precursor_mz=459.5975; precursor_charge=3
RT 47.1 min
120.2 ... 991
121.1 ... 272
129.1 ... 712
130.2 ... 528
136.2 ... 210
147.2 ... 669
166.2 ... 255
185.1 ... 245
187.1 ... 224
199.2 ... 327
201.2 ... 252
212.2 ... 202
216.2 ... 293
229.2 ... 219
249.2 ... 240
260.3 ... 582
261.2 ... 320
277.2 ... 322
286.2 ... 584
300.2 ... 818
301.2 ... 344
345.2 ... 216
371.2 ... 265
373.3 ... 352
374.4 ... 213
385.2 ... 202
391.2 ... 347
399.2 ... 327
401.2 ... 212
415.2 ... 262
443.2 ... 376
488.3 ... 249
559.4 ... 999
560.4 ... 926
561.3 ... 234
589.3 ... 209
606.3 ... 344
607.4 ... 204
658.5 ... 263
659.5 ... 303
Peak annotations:
- y1, 147.2
- y2, 260.3
- y3, 373.3
- y4, 488.3
- y5, 559.4
- y6, 658.5
- y8++, 443.2
- b2, 216.2
- b5, 606.3
- y1-H2O, 129.1
- b3-H2O, 345.2
- b5-NH3, 589.3
- imm(F), 120.2
First choice: SKFENLVADLIK
Certainty: 99%
Theoretical neutral mass: 1375.7711 Da | Error: -0.3 ppm | Share of listed intensity explained: 41% | Backbone bonds with an ion: 9 of 11 | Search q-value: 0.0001 | Protein: Heat shock protein cognate 5 (408605, A0A7M6ULL9) | Position in protein: 355-366 | Precursor neutral mass: 1375.771 Da | Order not fixed by the main ion series: S1-K2, F3-E4

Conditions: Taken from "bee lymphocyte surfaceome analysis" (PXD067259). Material from Apis mellifera was analysed. The sample: material: hemocytes; extract: cell-surface tryptic shaving peptides. Digest: trypsin. MS instrument: Orbitrap Exploris 240 | fragmentation: HCD. The fragment scans are low resolution (about ±0.5 m/z).